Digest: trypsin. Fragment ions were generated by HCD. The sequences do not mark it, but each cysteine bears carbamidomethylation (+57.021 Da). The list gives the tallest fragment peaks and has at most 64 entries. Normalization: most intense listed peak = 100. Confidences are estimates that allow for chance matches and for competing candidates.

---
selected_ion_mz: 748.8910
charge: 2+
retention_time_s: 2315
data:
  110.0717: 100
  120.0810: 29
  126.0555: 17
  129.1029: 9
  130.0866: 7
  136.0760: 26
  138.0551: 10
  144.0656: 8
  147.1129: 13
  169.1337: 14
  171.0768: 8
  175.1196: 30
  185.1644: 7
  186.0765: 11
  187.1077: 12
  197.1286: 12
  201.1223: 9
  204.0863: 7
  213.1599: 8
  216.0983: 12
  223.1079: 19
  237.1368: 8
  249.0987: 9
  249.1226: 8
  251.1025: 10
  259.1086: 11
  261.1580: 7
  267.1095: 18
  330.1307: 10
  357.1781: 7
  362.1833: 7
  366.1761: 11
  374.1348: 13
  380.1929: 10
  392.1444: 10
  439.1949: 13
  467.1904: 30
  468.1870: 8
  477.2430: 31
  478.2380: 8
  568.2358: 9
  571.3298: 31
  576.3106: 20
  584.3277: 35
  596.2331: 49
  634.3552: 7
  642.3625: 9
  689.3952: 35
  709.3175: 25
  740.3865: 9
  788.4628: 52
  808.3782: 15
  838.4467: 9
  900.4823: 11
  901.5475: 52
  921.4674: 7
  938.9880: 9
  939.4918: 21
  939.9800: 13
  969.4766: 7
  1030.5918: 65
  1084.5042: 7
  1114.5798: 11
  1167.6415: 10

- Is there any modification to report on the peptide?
  None.

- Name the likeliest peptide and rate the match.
  DDVHEIVLVGGSTR
Assignment confidence: 0.99

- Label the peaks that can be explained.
  - 110.0717: immonium H
- 175.1196: y1
- 185.1644: internal IV-CO
- 213.1599: internal IV
- 237.1368: internal VH
- 249.0987: internal HE-H2O
- 267.1095: internal HE
- 330.1307: b3
- 362.1833: internal HEI-H2O
- 366.1761: internal VHE
- 380.1929: internal HEI
- 439.1949: a4
- 467.1904: b4
- 477.2430: y5
- 568.2358: a5
- 576.3106: y6
- 584.3277: y11(2+)
- 596.2331: b5
- 689.3952: y7
- 709.3175: b6
- 788.4628: y8
- 808.3782: b7
- 901.5475: y9
- 921.4674: b8
- 1030.5918: y10
- 1167.6415: y11